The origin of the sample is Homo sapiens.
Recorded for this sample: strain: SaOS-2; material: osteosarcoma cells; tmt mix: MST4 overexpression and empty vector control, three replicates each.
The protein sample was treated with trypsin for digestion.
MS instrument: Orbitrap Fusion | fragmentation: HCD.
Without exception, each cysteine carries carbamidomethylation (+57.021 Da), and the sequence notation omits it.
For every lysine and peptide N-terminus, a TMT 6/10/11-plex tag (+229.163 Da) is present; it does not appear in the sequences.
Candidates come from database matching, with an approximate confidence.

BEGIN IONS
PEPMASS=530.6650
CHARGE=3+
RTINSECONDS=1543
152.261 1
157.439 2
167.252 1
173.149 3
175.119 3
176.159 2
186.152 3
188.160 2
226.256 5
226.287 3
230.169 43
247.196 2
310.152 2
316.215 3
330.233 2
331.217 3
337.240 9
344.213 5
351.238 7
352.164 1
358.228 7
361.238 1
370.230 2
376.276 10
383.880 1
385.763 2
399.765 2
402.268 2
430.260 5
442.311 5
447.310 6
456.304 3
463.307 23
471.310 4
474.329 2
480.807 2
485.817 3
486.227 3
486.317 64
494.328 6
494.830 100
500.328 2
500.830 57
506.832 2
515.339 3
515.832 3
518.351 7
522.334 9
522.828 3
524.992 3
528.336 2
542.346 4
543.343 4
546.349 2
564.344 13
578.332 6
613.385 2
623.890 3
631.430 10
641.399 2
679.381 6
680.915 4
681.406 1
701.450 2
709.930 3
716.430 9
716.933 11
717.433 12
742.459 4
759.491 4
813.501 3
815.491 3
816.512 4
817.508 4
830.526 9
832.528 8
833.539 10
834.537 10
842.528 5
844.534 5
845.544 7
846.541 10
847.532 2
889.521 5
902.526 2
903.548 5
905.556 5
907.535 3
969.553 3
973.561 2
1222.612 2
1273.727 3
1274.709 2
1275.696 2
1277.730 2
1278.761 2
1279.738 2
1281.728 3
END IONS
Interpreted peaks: 230.169 whole tag; 316.215 a1; 344.213 b1; 351.238 b2^2+; 376.276 y1; 399.765 b3^2+; 456.304 b4^2+; 463.307 y2; 506.832 b5^2+; 524.992 precursor-17^3+; 564.344 b6^2+; 578.332 y3; 623.890 y7^2+; 679.381 y4; 889.521 y6
Candidates:
#1 NKPITN(+0.98)SK (high, 90%)
Chemical formula: C62[13C]12H127N14[15N]3O20
Theoretical neutral mass: 1588.9757 Da
Precursor mass error: -1.6 ppm
Explained intensity: 20%
Bonds covered: 7 of 7
From protein: Eukaryotic translation initiation factor 2A (EIF2A, Q9BY44)
Observed mass: 1588.973 Da
Order not fixed by the main ion series: none